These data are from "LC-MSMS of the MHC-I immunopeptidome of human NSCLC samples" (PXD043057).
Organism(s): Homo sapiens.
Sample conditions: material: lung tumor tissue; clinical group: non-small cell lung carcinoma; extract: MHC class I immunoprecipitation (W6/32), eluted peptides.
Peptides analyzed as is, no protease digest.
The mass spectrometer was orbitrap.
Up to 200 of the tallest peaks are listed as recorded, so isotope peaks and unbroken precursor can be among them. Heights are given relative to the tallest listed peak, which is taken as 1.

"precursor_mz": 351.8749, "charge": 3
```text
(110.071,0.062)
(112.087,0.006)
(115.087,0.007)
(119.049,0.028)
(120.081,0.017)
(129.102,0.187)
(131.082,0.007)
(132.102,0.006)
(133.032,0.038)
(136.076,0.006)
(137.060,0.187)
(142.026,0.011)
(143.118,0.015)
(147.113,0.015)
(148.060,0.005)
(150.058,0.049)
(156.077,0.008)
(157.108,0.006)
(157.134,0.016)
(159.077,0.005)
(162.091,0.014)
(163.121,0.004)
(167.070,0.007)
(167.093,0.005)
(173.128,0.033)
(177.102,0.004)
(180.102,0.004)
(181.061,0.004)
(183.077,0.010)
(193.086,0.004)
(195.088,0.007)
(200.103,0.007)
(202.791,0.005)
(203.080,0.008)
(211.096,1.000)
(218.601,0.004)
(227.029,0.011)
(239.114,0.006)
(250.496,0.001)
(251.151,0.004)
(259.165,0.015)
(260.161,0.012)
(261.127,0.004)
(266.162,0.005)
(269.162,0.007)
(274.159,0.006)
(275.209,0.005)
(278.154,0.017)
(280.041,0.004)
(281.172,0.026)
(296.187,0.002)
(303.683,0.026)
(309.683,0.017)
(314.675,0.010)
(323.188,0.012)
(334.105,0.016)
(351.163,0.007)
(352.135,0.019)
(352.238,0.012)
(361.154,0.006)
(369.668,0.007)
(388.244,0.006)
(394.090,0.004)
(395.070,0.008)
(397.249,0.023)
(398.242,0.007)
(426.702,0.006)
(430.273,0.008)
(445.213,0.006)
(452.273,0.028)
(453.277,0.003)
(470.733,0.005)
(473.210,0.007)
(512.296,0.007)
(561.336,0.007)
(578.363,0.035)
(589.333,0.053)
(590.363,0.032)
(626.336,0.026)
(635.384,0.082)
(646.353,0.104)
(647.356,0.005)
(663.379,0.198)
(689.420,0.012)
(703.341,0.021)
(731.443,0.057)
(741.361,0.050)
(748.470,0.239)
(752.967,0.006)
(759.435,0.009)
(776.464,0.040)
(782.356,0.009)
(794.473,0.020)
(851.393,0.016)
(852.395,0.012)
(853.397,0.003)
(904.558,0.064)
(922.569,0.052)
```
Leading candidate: RRVGHGIKM
Chance of being right: 0.99
Other candidates: none
Modifications: none | Molecular formula: C44H80N18O10S | Theoretical neutral mass: 1052.6026 Da | Protein: Lethal(3)malignant brain tumor-like protein 2 (L3MBTL2, Q969R5) | Organism: Homo sapiens | Precursor neutral mass: 1052.603 Da | Residues the ladder does not order: V3-H5
Peak annotations: y1 = 150.058, y2 = 278.154, b2²⁺ = 157.108, b5²⁺ = 303.683, b6 = 663.379, b7 = 776.464, b8 = 904.558, y2-NH3 = 261.127, b4-NH3 = 452.273, b5-NH3 = 589.333, b6-NH3 = 646.353, b6-H2O²⁺ = 323.188, b7-NH3 = 759.435, a6 = 635.384, a7 = 748.470, imm. H = 110.071, imm. R-NH3 = 112.087, b4-NH3 iso1 = 453.277, b6-NH3 iso1 = 647.356